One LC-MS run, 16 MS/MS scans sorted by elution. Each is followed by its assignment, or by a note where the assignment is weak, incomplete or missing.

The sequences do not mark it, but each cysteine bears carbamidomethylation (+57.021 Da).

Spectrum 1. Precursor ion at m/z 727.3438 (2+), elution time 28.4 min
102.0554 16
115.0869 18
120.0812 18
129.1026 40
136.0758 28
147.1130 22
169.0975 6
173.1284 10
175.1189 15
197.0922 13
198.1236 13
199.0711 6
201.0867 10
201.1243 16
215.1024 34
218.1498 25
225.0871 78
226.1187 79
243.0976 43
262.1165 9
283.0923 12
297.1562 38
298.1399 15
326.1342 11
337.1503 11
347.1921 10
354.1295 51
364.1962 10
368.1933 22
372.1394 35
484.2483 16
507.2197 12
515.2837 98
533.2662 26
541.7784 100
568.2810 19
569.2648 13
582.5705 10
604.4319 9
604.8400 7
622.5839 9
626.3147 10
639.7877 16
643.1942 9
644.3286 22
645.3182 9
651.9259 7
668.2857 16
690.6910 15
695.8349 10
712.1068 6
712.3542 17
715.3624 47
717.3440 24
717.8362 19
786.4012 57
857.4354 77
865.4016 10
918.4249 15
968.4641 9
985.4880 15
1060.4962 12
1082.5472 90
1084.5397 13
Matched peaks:
541.7784 → y11 2+
515.2837 → y5
1082.5472 → y11
226.1187 → internal PQ
225.0871 → b2-H2O
857.4354 → y9
786.4012 → y8
354.1295 → b3-H2O
715.3624 → y7
243.0976 → b2
129.1026 → y1-H2O
297.1562 → internal PQA
372.1394 → b3
215.1024 → a2
533.2662 → y11-NH3 2+
218.1498 → y2
147.1130 → y1
644.3286 → y6
368.1933 → internal PQAA
484.2483 → y10-H2O 2+
201.1243 → y2-NH3
668.2857 → b6
102.0554 → imm. E
985.4880 → y10
298.1399 → internal AEP
198.1236 → internal PQ-CO
626.3147 → y6-H2O
347.1921 → y3
201.0867 → internal AE
968.4641 → y10-NH3
169.0975 → internal PA
Shortlist:
1. (+26)-ESEPQAAAEPAEAK - 90%

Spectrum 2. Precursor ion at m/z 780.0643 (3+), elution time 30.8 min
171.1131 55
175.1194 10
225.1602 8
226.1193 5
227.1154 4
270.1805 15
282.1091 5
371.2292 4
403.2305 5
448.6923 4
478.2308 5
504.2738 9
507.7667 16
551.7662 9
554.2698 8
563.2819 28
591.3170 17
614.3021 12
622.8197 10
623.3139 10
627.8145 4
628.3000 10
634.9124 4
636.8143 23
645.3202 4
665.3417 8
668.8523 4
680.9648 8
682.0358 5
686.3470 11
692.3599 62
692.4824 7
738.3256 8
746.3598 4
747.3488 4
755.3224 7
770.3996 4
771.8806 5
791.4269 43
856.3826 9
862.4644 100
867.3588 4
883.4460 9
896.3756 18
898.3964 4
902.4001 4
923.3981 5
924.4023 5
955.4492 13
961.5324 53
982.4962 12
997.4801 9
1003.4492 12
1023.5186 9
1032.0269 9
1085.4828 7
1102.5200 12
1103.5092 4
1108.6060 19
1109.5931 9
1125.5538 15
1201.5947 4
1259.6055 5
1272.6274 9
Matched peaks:
862.4644 → y9
692.3599 → y7
961.5324 → y10
791.4269 → y8
1108.6060 → y11
270.1805 → internal VAV
504.2738 → y5
403.2305 → y4
371.2292 → internal VAVT
Shortlist:
1. GVHSGKM(ox)DENRFVAVTSTNAAK picked at isotope +3 - 85%

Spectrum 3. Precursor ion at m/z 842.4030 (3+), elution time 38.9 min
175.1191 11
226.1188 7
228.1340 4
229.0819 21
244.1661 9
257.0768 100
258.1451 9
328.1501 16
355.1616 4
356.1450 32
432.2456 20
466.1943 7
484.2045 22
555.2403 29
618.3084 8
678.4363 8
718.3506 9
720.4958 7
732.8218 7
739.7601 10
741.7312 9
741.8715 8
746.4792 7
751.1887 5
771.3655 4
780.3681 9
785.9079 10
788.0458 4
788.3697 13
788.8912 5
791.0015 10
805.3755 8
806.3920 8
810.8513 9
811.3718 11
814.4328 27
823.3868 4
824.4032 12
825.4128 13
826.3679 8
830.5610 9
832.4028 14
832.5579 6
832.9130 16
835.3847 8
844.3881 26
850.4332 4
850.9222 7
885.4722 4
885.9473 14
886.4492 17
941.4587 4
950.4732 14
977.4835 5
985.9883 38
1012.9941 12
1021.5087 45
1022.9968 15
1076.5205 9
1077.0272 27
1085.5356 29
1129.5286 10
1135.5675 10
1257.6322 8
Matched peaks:
257.0768 → b2
1021.5087 → y20 2+
985.9883 → y19 2+
356.1450 → b3
1085.5356 → y21 2+
555.2403 → b5
814.4328 → y8
1077.0272 → y21-NH3 2+
484.2045 → b4
229.0819 → a2
432.2456 → y4
886.4492 → y17 2+ isotope
328.1501 → a3
885.9473 → y17 2+
950.4732 → y18 2+
1012.9941 → y20-NH3 2+
785.9079 → y15 2+
1129.5286 → y11
258.1451 → y2-H2O
1076.5205 → y21-H2O 2+
741.8715 → y14-NH3 2+
1257.6322 → y12
826.3679 → b8
618.3084 → y6
466.1943 → b4-H2O
977.4835 → y19-NH3 2+
850.4332 → y16 2+
228.1340 → internal VQ
941.4587 → y18-H2O 2+
885.4722 → y9
Shortlist:
1. (+26)-DDVQAAEAEANKKDEAPVADGVEK - 85%

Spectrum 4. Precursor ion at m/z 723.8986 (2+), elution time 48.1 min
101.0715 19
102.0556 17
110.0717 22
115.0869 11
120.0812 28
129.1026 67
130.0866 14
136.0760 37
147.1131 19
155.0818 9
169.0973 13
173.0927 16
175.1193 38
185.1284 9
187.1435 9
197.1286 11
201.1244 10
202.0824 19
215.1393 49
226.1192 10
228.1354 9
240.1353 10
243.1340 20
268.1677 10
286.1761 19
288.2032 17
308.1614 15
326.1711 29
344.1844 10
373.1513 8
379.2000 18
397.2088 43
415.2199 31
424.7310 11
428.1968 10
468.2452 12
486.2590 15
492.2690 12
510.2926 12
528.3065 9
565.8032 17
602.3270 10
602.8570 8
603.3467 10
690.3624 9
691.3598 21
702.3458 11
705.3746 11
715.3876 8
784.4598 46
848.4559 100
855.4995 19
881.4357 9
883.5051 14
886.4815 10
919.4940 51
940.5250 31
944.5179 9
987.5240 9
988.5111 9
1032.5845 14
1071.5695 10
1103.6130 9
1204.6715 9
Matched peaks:
848.4559 → y7
129.1026 → y1-H2O
919.4940 → y8
215.1393 → a2
784.4598 → y7-CH4SO
397.2088 → b4-H2O
415.2199 → b4
326.1711 → b3-H2O
243.1340 → b2
147.1131 → y1
855.4995 → y8-CH4SO
286.1761 → internal ITA
102.0556 → a1
130.0866 → y1-NH3
1032.5845 → y9
510.2926 → b5-H2O
424.7310 → y7 2+
702.3458 → internal PS(fo)TM(ox)KI
268.1677 → internal ITA-H2O
344.1844 → b3
528.3065 → b5
1103.6130 → y10
1204.6715 → y11
715.3876 → precursor-NH3 2+
Shortlist:
1. EITALAPS(fo)TM(ox)KIK - 45%
2. EITALAPSTM(ox)K(fo)IK - 30%
3. EITALAPST(fo)M(ox)KIK - 15%

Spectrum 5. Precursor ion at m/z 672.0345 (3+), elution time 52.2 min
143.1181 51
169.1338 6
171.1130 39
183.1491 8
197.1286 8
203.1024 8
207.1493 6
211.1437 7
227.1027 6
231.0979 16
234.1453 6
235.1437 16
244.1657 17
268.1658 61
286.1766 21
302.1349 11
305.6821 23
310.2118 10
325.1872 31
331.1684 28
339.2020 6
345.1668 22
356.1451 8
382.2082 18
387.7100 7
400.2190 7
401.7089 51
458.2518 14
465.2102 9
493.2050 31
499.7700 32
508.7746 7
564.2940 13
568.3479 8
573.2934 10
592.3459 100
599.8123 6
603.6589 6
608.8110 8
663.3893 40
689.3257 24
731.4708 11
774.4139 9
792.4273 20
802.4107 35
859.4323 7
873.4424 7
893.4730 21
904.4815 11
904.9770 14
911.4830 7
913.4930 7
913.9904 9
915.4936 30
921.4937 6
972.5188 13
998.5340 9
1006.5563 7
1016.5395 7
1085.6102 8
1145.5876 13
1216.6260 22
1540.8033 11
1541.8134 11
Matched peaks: none
Shortlist: none found

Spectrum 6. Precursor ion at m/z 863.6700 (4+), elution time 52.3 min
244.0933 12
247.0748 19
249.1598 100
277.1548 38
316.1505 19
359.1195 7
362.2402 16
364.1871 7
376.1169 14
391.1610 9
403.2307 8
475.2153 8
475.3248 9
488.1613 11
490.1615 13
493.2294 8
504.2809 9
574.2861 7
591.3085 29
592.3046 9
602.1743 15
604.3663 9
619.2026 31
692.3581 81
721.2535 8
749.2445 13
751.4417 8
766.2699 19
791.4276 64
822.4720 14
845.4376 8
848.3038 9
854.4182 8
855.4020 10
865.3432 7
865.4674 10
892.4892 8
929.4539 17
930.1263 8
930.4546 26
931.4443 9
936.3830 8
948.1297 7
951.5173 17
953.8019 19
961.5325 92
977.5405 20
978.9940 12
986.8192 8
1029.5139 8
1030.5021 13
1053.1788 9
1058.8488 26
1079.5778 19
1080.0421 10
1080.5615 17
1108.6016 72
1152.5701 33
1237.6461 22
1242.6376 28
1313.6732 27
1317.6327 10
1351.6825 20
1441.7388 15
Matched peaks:
249.1598 → a2
277.1548 → b2
1242.6376 → y10
1313.6732 → y11
930.4546 → y25 3+
316.1505 → internal SEV
1079.5778 → y9
929.4539 → y16 2+
951.5173 → y8
362.2402 → y3
1441.7388 → y12
822.4720 → y7
978.9940 → y17 2+
1080.0421 → y19 2+
475.3248 → y4
604.3663 → y5
592.3046 → b5
1029.5139 → y18 2+
475.2153 → b4-H2O
751.4417 → y6
403.2307 → y7-NH3 2+
493.2294 → b4
364.1871 → b3
574.2861 → b5-H2O
Shortlist:
1. YLSEVASGDN(deam)KQTTVSNSQQAYQEAFEISKK - 55%
2. YLSEVASGDNKQTTVSNSQQAYQEAFEISKK picked at isotope +1 - 25%
3. YLSEVASGDNKQ(deam)TTVSNSQQAYQEAFEISKK - 20%

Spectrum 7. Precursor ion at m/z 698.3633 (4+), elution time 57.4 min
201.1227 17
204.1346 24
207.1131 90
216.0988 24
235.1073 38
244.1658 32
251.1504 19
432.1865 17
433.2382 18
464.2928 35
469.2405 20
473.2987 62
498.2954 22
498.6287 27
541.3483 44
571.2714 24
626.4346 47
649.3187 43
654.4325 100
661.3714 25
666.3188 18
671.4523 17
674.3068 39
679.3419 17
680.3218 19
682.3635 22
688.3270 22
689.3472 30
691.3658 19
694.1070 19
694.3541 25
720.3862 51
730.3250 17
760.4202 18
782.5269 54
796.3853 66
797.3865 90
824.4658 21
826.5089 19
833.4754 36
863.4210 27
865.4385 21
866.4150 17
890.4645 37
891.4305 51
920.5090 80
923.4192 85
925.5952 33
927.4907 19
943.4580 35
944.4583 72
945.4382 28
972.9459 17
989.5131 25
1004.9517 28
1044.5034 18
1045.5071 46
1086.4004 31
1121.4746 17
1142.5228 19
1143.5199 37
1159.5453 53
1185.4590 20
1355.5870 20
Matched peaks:
654.4325 → b6
923.4192 → y15 2+
473.2987 → b8 2+
782.5269 → b7
626.4346 → a6
541.3483 → b5
464.2928 → b8-H2O 2+
1086.4004 → y8
1004.9517 → y16 2+
694.3541 → precursor-NH3 4+ isotope
682.3635 → precursor-CH4SO 4+
694.1070 → precursor-NH3 4+
Shortlist:
1. RGILTLKYPIEHGIITNW(diox)DDM(ox)EK - 30%

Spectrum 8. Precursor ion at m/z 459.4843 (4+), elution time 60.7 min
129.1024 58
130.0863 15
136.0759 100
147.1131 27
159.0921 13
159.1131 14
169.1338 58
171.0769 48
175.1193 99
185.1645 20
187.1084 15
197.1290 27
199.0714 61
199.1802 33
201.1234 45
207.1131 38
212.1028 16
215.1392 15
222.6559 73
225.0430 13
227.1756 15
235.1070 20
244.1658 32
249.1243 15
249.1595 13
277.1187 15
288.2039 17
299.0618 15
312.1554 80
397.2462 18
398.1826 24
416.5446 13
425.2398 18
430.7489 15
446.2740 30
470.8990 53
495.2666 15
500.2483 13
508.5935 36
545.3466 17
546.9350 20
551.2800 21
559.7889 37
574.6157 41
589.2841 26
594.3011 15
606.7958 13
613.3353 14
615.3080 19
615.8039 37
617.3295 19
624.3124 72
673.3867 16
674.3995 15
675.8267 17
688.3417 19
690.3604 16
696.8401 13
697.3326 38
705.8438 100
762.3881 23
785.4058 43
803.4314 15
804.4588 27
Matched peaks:
136.0759 → imm. Y
705.8438 → y10 2+
175.1193 → y1
312.1554 → b3
222.6559 → y3 2+
624.3124 → y9 2+
169.1338 → a2
470.8990 → y10 3+
697.3326 → y10-NH3 2+
615.8039 → y9-NH3 2+
559.7889 → y8 2+
508.5935 → y11 3+
197.1290 → b2
762.3881 → y11 2+
551.2800 → y8-NH3 2+
546.9350 → y12 3+
615.3080 → y9-H2O 2+
425.2398 → b4
397.2462 → a4
495.2666 → y7 2+
430.7489 → y6 2+
696.8401 → y10-H2O 2+
416.5446 → y9 3+
Shortlist:
1. (+26)-LGDLYEEEMRELRR - 85%

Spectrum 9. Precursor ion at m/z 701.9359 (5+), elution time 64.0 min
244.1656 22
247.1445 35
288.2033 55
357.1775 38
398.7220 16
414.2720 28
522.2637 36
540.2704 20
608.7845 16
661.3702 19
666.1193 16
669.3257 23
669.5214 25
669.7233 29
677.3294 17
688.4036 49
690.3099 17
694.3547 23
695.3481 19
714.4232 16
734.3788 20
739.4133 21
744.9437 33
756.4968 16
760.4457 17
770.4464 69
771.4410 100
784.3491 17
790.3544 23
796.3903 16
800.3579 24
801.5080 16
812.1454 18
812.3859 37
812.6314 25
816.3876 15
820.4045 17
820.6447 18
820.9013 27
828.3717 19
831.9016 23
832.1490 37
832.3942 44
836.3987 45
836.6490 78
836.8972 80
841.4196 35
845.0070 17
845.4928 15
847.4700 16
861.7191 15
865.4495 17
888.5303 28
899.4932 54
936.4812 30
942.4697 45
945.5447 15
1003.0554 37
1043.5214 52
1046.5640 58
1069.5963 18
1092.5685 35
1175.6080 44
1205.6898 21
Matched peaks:
288.2033 → y2
942.4697 → y7
841.4196 → y6
694.3547 → y5
540.2704 → y8 2+
677.3294 → y5-NH3
861.7191 → y19 3+
Shortlist:
1. YPIEHGIITNW(diox)DDM(ox)EKIWHHTFYNELR - 15%
2. YPIEHGIITNWDDM(ox)EKIW(diox)HHTFYNELR - 15%

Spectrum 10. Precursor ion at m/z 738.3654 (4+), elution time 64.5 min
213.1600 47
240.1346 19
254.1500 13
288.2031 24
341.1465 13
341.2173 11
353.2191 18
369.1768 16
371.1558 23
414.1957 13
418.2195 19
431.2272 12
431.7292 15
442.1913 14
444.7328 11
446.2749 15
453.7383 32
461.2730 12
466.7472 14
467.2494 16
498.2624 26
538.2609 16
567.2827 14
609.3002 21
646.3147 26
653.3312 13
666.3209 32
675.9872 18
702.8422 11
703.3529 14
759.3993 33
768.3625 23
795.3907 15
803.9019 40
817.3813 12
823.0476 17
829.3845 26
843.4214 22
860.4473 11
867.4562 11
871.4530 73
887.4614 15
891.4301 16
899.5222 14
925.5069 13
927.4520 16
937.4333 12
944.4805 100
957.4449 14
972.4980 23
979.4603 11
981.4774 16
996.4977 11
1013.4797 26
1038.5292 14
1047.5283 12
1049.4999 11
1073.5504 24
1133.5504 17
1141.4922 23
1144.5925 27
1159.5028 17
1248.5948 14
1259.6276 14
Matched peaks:
213.1600 → b2
1013.4797 → y17 2+
768.3625 → y13 2+
371.1558 → internal PSAD
675.9872 → y17 3+
1133.5504 → y9
823.0476 → y22 3+
891.4301 → y15 2+
981.4774 → y17-CH4SO 2+
442.1913 → internal PSADA
567.2827 → y9 2+
1248.5948 → y10
925.5069 → b10
461.2730 → y4
996.4977 → y8
702.8422 → y12 2+
867.4562 → y7
Shortlist:
1. VIISAPSADAPM(ox)FVMGVN(deam)HEKYDNSLK - 90%

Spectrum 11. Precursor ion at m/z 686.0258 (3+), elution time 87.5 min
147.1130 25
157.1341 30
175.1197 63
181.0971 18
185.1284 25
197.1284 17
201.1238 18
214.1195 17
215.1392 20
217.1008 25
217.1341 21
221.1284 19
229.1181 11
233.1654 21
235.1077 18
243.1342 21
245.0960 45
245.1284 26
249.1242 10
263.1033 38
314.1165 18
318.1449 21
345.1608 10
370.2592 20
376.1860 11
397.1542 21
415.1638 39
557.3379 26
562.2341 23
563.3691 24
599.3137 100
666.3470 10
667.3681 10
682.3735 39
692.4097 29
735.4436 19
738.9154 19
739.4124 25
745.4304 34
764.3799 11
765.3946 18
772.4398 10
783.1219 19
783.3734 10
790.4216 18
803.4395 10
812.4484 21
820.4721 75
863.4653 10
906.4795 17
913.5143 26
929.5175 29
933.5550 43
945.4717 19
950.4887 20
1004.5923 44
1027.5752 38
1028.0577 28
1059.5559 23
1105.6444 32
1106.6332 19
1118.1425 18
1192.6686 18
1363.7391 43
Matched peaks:
820.4721 → y6
175.1197 → y1
245.0960 → b2
1004.5923 → y8
933.5550 → y7
1363.7391 → y12
415.1638 → b4-H2O
682.3735 → y12 2+
1105.6444 → y9
157.1341 → internal AI-CO
692.4097 → y5
217.1008 → a2
185.1284 → internal AI
739.4124 → y13 2+ isotope
563.3691 → y4
562.2341 → b5-H2O
243.1342 → internal EL
812.4484 → y14 2+
217.1341 → y3-NH3 2+
215.1392 → internal EL-CO
738.9154 → y13 2+
221.1284 → internal TF-CO
1192.6686 → y10
314.1165 → b3-H2O
249.1242 → internal TF
803.4395 → y6-NH3
Shortlist:
1. (+26)-MSSTFIGNSTAIQELFKR - 80%

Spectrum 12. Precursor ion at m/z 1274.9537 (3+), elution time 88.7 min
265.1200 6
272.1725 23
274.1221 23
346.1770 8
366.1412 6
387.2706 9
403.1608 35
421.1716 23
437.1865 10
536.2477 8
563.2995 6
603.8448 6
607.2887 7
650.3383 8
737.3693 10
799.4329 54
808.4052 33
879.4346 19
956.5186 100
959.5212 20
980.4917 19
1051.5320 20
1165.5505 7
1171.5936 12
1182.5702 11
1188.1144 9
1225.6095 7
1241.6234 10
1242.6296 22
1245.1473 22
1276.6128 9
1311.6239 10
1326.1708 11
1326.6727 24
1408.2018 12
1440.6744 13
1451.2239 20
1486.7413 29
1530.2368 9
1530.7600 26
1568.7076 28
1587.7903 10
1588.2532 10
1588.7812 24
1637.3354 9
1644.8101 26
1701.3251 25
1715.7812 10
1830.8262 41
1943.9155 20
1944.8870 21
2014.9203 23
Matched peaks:
956.5186 → y8
403.1608 → b3-H2O
1486.7413 → y25 2+
1644.8101 → y28 2+
1701.3251 → y29 2+
1326.6727 → y22 2+ isotope
421.1716 → b3
959.5212 → y16 2+
1451.2239 → y24 2+
1326.1708 → y22 2+
1587.7903 → y27 2+
1588.2532 → b27-NH3 2+
387.2706 → y3
1530.2368 → y26 2+
1188.1144 → y20 2+
265.1200 → a2
Shortlist:
1. EYQLNDSASYYLNDLDRISQSNYIPTQQDVLR picked at isotope +1 - 90%

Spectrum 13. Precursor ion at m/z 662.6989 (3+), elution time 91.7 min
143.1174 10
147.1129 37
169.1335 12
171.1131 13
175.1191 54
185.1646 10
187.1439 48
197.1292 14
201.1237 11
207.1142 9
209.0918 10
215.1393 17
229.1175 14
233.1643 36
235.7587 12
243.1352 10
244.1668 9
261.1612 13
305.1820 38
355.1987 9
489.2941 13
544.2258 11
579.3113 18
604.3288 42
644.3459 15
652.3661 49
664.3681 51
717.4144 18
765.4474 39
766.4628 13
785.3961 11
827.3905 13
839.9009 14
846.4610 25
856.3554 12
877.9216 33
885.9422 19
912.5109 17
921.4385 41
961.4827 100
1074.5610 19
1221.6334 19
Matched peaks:
961.4827 → y9
652.3661 → b6
604.3288 → y6
765.4474 → b7
305.1820 → y3
147.1129 → y1
233.1643 → internal IF-CO
846.4610 → y8
1221.6334 → y11
1074.5610 → y10
717.4144 → y7
912.5109 → b8
215.1393 → internal EL-CO
229.1175 → internal ID
261.1612 → internal IF
171.1131 → internal IG
201.1237 → y4-NH3 2+
243.1352 → internal EL
143.1174 → internal IG-CO
355.1987 → b3
Shortlist:
1. (+26)-EKAPSIIFIDELDAIGTK - 70%

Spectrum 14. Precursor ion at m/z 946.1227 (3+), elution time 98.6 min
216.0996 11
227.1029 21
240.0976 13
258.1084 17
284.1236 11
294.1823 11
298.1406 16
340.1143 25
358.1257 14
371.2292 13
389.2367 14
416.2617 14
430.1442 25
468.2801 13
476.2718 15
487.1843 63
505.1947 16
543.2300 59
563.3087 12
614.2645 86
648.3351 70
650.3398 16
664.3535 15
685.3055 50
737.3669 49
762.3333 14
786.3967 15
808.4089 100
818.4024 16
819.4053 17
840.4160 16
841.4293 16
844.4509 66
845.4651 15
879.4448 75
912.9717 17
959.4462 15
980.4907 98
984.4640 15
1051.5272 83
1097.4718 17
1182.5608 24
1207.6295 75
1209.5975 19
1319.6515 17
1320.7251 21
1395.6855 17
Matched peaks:
808.4089 → y8
737.3669 → y7
650.3398 → y6
476.2718 → y4
389.2367 → y3
371.2292 → b3
563.3087 → y5
Shortlist:
1. EKLCYVALDFEQEMATVASSSSLEK picked at isotope +1 - 90%

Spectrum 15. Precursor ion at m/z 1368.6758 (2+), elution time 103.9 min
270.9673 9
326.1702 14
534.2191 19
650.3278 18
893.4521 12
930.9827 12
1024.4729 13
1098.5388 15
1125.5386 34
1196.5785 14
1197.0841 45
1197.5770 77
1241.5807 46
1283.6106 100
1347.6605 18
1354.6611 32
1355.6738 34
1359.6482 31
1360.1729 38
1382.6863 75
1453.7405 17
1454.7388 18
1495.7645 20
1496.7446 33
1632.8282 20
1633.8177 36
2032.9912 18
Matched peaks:
1283.6106 → y12
1197.5770 → y22 2+ isotope
1382.6863 → y13
1241.5807 → b11
1197.0841 → y22 2+
1360.1729 → precursor-NH3 2+
1633.8177 → y15 isotope
1125.5386 → y10
1355.6738 → b12 isotope
1354.6611 → b12
1632.8282 → y15
1495.7645 → y14
534.2191 → internal PTYGD
650.3278 → y5
1454.7388 → b13 isotope
1453.7405 → b13
326.1702 → b3-H2O
1196.5785 → y11
893.4521 → y8
Shortlist:
1. (fo)-LTTPTYGDLNHLVSATMSGVTTCLR - 25%
2. LT(fo)TPTYGDLNHLVSATMSGVTTCLR - 5%
3. LTT(fo)PTYGDLNHLVSATMSGVTTCLR - 5%

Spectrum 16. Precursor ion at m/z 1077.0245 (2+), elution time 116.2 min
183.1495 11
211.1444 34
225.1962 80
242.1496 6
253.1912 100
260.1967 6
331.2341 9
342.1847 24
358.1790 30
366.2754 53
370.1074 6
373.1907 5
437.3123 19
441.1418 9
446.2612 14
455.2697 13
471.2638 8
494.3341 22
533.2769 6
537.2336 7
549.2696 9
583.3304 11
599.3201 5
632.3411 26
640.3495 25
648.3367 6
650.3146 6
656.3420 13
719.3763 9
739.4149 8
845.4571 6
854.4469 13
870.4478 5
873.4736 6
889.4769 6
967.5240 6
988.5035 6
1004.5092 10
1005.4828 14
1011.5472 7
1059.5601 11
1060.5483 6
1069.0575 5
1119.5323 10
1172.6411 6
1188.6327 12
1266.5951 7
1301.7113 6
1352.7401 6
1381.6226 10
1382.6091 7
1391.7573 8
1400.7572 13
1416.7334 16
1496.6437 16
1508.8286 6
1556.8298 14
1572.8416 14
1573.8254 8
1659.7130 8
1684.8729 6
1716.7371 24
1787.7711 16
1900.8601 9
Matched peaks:
253.1912 → b2
225.1962 → a2
366.2754 → b3
632.3411 → y5
1716.7371 → y14
494.3341 → b5
437.3123 → b4
1496.6437 → y12
1787.7711 → y15
446.2612 → y4
1005.4828 → y8
1119.5323 → y9
1381.6226 → y11
1900.8601 → y16
331.2341 → y3
1659.7130 → y13
1266.5951 → y10
845.4571 → y7
260.1967 → y2
242.1496 → internal LAG
Shortlist:
1. (+26)-LLLAGYDDFNCNVWDALK - 85%

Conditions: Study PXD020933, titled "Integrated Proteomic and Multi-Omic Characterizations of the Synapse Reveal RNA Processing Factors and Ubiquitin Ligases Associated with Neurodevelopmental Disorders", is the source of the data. The study covers Homo sapiens and Mus musculus. Sample details: strain: hiPSC-derived induced neurons; material: induced neurons; time: 3 weeks; extract: postsynaptic density fraction. Protease: trypsin. Fragment spectra were generated by HCD and measured on Q Exactive.